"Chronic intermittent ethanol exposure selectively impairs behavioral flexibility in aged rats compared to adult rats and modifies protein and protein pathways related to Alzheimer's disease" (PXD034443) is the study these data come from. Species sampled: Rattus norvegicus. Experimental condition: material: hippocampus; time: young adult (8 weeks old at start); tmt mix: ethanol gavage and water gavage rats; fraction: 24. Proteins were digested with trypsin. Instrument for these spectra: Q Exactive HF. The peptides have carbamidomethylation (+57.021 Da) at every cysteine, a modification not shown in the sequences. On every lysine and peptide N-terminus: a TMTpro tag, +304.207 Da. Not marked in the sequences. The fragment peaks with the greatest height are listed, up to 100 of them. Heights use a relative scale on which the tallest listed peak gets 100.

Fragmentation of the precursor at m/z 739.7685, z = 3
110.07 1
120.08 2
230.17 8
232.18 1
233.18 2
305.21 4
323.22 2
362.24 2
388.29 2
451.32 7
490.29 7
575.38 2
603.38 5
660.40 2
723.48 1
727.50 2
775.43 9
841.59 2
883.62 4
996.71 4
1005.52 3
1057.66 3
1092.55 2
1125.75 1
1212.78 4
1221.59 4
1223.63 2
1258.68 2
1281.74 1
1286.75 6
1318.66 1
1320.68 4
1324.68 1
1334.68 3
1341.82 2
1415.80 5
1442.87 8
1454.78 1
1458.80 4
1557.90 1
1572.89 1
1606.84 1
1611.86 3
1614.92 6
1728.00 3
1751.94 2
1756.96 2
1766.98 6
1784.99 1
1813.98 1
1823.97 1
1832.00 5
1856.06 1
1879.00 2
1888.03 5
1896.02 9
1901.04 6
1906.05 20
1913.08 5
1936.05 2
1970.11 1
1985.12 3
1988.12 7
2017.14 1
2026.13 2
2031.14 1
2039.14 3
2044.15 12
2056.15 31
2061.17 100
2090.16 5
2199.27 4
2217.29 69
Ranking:
  GQIGN(deam)TESELKK, probability 0.99
Modifications: deamidation on N5 | Formula: C78[13C]21H168N18[15N]6O31 | Precursor mass error: +0.1 ppm | Source protein: Ganglioside-induced differentiation-associated protein 1 (Gdap1, D4A5X7) | Location: 226-237
Peak annotations: intact tag = 305.21, b1 = 362.24, y1 = 451.32, b2 = 490.29, a3 = 575.38, b3 = 603.38, b4 = 660.40, b5 = 775.43, y2 = 883.62, y3 = 996.71, b7 = 1005.52, b8 = 1092.55, y4 = 1125.75, y5 = 1212.78, b9 = 1221.59, b10 = 1334.68, y6 = 1341.82, y7 = 1442.87, y8 = 1557.90, y9 = 1614.92, y10 = 1728.00, b11 = 1766.98, y11 = 1856.06, prec = 2217.29